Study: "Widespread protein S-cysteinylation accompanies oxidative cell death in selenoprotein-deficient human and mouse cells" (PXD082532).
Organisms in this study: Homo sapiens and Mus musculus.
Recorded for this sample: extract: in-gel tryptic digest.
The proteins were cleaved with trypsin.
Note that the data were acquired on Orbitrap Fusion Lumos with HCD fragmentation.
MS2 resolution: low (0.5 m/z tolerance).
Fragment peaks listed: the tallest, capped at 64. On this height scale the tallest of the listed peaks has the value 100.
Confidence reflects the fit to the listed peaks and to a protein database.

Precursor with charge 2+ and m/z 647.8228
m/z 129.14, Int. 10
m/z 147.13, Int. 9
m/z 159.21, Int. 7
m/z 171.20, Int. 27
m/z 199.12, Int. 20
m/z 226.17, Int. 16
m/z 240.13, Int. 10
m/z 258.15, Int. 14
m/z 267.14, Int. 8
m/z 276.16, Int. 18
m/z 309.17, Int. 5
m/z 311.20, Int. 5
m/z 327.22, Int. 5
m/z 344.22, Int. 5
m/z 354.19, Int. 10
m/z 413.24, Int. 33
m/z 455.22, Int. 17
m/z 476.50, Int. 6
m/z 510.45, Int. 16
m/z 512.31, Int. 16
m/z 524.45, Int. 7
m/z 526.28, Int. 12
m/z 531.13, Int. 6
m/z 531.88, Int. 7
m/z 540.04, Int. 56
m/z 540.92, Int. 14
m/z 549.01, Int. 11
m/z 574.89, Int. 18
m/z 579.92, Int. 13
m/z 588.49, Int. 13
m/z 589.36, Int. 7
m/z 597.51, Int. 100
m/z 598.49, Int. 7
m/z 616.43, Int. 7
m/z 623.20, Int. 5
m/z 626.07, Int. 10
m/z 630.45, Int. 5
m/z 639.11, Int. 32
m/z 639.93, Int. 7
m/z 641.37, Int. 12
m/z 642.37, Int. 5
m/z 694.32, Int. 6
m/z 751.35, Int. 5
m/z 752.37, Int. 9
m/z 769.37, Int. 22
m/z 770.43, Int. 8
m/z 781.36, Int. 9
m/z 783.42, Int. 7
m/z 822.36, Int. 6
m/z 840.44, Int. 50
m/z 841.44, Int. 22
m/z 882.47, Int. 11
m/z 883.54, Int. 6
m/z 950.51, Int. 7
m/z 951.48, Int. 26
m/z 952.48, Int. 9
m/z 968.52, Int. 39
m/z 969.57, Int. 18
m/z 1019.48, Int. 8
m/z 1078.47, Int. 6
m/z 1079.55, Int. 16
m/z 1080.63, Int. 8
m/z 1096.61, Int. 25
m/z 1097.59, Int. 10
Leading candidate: LEGLLQM[Oxidation]AM[Oxidation]EK (99%)
Mods: oxidation on M7 and oxidation on M9
Molecular formula: C54H95N13O19S2
Mass error: +0.1 ppm
Intensity explained: 24%
Bond coverage: 5 of 10
Protein: PNMA family member 6E (Pnma6e, A0A140LIU8)
Protein positions: 546-556
Neutral mass: 1293.631 Da
Stretches of unproven order: L1-L4, M7-M9
Matched peaks: 129.14: y1-18; 147.13: y1; 258.15: y2-18; 276.16: y2; 413.24: b4; 526.28: b5; 623.20: y5-18; 639.11: prec-18(2+); 641.37: y5; 642.37: y5 iso1; 751.35: y6-18; 752.37: y6-17; 769.37: y6; 770.43: y6 iso1; 783.42: b7-18; 882.47: y7; 883.54: y7 iso1; 1019.48: b9